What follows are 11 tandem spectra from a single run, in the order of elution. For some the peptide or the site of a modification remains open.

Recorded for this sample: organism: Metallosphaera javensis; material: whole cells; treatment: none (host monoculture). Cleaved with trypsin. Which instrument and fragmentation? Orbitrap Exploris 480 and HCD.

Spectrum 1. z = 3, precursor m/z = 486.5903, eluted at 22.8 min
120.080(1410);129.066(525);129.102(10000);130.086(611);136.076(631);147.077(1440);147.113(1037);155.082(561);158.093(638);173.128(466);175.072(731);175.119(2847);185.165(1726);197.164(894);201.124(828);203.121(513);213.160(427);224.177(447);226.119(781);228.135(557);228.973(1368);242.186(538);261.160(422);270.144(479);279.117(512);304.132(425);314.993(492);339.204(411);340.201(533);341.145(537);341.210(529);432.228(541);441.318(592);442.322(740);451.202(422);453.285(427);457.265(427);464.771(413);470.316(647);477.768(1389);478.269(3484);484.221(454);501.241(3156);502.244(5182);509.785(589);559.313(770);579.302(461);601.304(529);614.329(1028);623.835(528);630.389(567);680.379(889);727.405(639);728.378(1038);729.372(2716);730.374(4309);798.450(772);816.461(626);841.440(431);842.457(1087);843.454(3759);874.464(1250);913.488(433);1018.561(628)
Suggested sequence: unassigned
Precursor neutral mass: 1456.749 Da
A peptide near this m/z would explain some peaks: RGEGLTLAR (2+, m/z 486.78): y_1 175.119, b_6 614.329, y_6 630.389, b_7 727.405, b_8 798.450, y_8 816.461

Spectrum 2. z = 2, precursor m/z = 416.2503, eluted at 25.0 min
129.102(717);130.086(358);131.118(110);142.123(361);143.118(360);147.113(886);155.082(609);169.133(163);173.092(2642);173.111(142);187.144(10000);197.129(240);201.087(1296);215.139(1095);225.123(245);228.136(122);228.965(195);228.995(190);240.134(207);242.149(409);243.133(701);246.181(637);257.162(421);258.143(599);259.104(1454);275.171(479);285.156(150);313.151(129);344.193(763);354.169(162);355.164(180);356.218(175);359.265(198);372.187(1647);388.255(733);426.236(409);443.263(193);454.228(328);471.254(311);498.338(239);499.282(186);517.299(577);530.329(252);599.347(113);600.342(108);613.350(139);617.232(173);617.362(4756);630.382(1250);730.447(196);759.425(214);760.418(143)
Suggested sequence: TISGNLVK
ID confidence: probable
Mods: none | Molecular formula: C36H66N10O12 | Theoretical neutral mass: 830.4862 Da | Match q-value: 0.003 | Precursor neutral mass: 830.486 Da
Peak annotations:
187.144 → a_2
617.362 → y_6
372.187 → internal ISGN
259.104 → internal SGN
215.139 → b_2
147.113 → y_1
129.102 → y_1-H2O
246.181 → y_2
258.143 → internal ISG
130.086 → y_1-NH3
530.329 → y_5
197.129 → b_2-H2O
240.134 → internal ISG-H2O
359.265 → y_3
730.447 → y_7
285.156 → internal GNL
228.136 → internal NL
599.347 → y_6-H2O

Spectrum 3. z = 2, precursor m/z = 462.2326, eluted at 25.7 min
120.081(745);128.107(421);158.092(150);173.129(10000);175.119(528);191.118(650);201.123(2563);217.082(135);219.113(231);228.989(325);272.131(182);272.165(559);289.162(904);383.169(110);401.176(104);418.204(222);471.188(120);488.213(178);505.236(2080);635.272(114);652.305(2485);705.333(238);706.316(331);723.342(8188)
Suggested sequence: SIAFSENR
ID confidence: confident
Mods: none | Molecular formula: C39H62N12O14 | Theoretical neutral mass: 922.4508 Da | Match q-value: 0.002 | Precursor neutral mass: 922.451 Da
Peak annotations:
173.129 → a_2
723.342 → y_6
201.123 → b_2
652.305 → y_5
505.236 → y_4
289.162 → y_2
120.081 → Imm-F
191.118 → internal AF-CO
175.119 → y_1
706.316 → y_6-NH3
705.333 → y_6-H2O
219.113 → internal AF
418.204 → y_3
488.213 → y_4-NH3
158.092 → y_1-NH3
217.082 → internal SE
635.272 → y_5-NH3
401.176 → y_3-NH3

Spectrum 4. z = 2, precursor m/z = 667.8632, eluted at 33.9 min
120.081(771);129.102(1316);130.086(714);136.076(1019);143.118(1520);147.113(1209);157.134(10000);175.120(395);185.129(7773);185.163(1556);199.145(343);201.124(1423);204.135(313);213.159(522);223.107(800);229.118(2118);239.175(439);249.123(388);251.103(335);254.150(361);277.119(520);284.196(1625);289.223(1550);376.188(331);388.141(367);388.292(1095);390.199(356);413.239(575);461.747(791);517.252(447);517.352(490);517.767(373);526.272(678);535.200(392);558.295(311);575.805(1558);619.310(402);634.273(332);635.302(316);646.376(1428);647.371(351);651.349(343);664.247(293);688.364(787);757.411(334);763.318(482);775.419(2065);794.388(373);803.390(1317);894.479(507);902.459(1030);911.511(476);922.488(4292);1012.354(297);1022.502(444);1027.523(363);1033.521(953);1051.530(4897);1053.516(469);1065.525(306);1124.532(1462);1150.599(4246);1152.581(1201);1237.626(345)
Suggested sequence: no reliable match
Precursor neutral mass: 1333.712 Da

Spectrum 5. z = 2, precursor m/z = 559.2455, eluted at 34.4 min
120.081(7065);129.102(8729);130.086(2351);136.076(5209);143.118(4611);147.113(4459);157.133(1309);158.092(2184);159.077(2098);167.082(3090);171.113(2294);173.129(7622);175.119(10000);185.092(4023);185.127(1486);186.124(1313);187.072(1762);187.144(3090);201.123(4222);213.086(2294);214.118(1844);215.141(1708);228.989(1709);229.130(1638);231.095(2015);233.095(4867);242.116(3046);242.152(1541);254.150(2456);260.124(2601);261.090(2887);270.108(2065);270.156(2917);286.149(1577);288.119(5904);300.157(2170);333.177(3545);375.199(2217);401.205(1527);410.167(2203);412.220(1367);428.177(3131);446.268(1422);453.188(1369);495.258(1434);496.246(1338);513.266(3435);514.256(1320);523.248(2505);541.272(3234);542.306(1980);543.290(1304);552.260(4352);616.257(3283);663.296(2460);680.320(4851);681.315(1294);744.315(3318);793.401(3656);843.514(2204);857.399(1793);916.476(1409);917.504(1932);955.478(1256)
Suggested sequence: EMIQYMM[Oxidation]R
ID confidence: possible
Competing matches: EMIQYM[Oxidation]MR (possible)
Precursor neutral mass: 1116.476 Da
Peak annotations, assuming the first:
175.119 → y_1
136.076 → Imm-Y
233.095 → a_2
680.320 → y_5-CH4SO
552.260 → y_4-CH4SO
793.401 → y_6-CH4SO
744.315 → y_5
616.257 → y_4
261.090 → b_2
158.092 → y_1-NH3
857.399 → y_6

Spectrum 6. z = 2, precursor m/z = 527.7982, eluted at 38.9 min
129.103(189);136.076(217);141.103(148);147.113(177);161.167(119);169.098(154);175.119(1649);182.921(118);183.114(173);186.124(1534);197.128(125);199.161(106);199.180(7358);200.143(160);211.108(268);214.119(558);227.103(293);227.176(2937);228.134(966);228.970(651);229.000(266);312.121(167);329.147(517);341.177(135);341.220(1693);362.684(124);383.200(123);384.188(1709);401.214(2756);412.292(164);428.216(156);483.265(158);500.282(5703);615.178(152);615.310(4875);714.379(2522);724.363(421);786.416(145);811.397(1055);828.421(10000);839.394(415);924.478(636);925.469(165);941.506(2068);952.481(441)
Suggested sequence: ILNVDVPER
ID confidence: confident
Mods: none | Molecular formula: C46H79N13O15 | Theoretical neutral mass: 1053.5819 Da | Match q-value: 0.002 | Precursor neutral mass: 1053.582 Da
Peak annotations:
828.421 → y_7
199.180 → a_2
500.282 → y_4
615.310 → y_5
227.176 → b_2
401.214 → y_3
714.379 → y_6
941.506 → y_8
384.188 → y_3-NH3
341.220 → b_3
175.119 → y_1
186.124 → internal NV-CO
811.397 → y_7-NH3
228.134 → internal LN
924.478 → y_8-NH3
214.119 → internal NV
329.147 → internal NVD
227.103 → internal PE
428.216 → internal NVDV
197.128 → internal VP
383.200 → y_3-H2O

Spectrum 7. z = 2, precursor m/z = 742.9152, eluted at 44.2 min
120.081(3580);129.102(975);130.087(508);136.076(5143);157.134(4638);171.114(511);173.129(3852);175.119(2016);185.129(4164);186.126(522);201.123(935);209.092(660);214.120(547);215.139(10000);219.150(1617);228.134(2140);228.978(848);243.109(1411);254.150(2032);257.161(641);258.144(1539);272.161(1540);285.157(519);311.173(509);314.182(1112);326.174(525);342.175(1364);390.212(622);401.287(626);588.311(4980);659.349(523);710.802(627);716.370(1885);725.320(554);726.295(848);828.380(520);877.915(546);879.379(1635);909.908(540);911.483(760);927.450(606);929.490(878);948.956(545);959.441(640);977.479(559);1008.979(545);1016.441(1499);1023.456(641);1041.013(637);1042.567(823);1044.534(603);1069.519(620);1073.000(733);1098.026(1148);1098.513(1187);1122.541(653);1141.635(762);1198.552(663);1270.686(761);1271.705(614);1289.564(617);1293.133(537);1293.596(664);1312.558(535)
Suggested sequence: IIKGEETASIVEPV
ID confidence: possible
Precursor neutral mass: 1483.816 Da
Peak annotations:
215.139 → y_2
929.490 → b_9
1042.567 → b_10
1141.635 → b_11
1270.686 → b_12
911.483 → b_9-H2O
326.174 → y_3-H2O

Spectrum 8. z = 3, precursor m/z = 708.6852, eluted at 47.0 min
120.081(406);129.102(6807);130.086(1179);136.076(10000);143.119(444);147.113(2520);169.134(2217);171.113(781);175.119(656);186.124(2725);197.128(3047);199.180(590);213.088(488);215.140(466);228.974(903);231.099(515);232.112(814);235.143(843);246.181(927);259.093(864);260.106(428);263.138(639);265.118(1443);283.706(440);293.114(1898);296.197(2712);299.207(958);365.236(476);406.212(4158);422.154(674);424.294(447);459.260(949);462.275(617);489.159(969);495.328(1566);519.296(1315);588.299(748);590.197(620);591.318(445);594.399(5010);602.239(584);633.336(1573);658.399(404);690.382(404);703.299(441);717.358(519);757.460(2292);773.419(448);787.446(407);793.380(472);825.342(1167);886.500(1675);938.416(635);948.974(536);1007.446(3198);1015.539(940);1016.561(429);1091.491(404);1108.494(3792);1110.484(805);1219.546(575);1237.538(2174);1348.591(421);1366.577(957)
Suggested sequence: no reliable match
Precursor neutral mass: 2123.034 Da

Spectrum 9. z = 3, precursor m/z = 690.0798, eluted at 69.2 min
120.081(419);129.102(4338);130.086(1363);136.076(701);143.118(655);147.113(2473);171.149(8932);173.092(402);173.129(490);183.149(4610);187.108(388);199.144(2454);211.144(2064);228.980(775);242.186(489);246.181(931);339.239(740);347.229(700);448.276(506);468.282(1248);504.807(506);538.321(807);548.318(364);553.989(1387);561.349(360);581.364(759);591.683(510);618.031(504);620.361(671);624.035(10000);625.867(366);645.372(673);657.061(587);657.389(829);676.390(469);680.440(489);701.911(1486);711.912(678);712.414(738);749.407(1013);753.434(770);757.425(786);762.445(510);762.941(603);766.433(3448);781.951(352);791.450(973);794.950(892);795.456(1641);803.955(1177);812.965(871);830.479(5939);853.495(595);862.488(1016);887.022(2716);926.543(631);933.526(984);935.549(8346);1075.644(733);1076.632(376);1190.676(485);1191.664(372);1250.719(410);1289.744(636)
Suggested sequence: VIPLKEIVDKALETATTVK
ID confidence: probable
Mods: none | Molecular formula: C94H166N22O29 | Theoretical neutral mass: 2067.2191 Da | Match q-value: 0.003 | Precursor neutral mass: 2067.218 Da
Peak annotations:
129.102 → y_1-H2O
147.113 → y_1
130.086 → y_1-NH3
862.488 → y_8
749.407 → y_7
933.526 → y_9
246.181 → y_2
347.229 → y_3
620.361 → y_6
657.061 → y_18(3+)
448.276 → y_4
680.440 → b_6

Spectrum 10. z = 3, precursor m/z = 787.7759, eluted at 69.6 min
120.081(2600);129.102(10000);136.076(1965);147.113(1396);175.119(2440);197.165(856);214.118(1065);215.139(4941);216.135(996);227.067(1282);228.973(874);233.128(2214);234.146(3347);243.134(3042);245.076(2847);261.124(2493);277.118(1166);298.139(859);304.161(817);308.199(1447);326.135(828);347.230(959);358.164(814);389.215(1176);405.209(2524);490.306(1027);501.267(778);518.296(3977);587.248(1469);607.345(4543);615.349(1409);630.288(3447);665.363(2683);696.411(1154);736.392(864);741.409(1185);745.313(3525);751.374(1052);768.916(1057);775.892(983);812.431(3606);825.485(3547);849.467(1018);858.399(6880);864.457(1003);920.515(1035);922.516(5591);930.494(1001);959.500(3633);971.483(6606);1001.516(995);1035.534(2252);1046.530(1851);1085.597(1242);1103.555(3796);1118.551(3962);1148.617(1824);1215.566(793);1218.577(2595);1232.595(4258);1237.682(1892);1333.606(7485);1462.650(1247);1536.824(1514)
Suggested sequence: unidentified
Precursor neutral mass: 2360.306 Da

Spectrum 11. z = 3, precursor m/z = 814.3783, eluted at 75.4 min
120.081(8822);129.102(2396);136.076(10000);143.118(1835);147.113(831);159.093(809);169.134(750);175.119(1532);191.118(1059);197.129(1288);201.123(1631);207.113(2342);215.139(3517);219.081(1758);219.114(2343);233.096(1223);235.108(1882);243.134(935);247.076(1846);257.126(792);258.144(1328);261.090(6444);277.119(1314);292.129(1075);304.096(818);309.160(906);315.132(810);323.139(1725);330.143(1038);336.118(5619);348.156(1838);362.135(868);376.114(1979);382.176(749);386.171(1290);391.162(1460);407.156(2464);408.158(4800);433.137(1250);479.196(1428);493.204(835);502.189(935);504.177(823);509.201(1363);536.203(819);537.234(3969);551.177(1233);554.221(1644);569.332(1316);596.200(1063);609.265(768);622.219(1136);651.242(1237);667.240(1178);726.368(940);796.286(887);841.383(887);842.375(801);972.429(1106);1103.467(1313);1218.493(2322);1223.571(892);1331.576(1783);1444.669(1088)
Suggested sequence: ELSFTYQELLNMMDMEYKR
ID confidence: probable
Mods: none | Molecular formula: C107H165N25O34S3 | Theoretical neutral mass: 2440.1113 Da | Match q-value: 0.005 | Precursor neutral mass: 2440.113 Da
Peak annotations:
136.076 → Imm-Y
120.081 → Imm-F
215.139 → a_2
175.119 → y_1
1103.467 → y_8
972.429 → y_7
726.368 → y_5
243.134 → b_2
841.383 → y_6
842.375 → y_13-NH3(2+)
609.265 → y_9(2+)